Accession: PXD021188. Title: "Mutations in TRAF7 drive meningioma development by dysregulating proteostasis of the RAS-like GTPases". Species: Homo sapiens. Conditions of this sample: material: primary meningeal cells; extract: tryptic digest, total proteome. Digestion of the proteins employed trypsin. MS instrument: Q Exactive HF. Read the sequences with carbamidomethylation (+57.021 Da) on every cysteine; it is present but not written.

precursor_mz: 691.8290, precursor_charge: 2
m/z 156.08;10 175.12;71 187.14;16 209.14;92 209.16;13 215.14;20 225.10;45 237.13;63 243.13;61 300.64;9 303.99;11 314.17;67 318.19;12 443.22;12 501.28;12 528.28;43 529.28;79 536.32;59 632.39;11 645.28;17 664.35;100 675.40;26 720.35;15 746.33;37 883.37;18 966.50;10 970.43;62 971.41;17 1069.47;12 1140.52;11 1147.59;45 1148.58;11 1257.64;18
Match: LEAVSHTSDMHR (99%)
Mass error: +1.9 ppm | Share of listed intensity explained: 27% | Cleavages seen: 6 of 11 | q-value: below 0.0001 | From protein: Adenylyl cyclase-associated protein 1 (CAP1, Q01518) | Residues: 18-29 | Protein's organism: Homo sapiens
Matched peaks:
y1 +R: 175.12
y3 +MH: 443.22
y5 +SD: 645.28
y6 +T: 746.33
y10: 1140.52
b2 +LE: 243.13
b3 +A: 314.17
a2: 215.14